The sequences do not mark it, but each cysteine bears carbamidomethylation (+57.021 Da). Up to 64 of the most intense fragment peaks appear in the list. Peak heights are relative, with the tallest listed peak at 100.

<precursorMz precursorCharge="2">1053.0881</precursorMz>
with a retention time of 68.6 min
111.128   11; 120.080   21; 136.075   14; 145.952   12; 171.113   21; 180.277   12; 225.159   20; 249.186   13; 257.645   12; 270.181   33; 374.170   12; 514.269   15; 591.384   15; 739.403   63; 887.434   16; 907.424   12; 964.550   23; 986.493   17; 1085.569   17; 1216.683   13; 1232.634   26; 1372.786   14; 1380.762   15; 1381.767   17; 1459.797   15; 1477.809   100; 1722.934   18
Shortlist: {"GLVLGSTPPFATPFEVVFVK": 0.90}
PTMs: none
Chemical formula: C103H157N21O26
Monoisotopic mass: 2104.1609 Da
Precursor error: +0.4 ppm
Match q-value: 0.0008
Explained peaks:
- immonium F, 120.080
- b2, 171.113
- b3, 270.181
- int PFE, 374.170
- int PPFAT, 514.269
- y5, 591.384
- y13^2+, 739.403
- y8, 964.550
- y12, 1380.762
- y12 M+1, 1381.767
- y13-18, 1459.797
- y13, 1477.809

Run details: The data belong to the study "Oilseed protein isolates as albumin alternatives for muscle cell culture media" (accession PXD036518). Sample details: organism: Brassica napus; material: rapeseed protein isolate; extract: alkaline extraction, acid precipitation, soluble at pH 7.2, ultrafiltration 3 kDa. The enzyme used for digestion was trypsin. Tandem mass spectra were obtained on Orbitrap Exploris 480 by means of HCD fragmentation.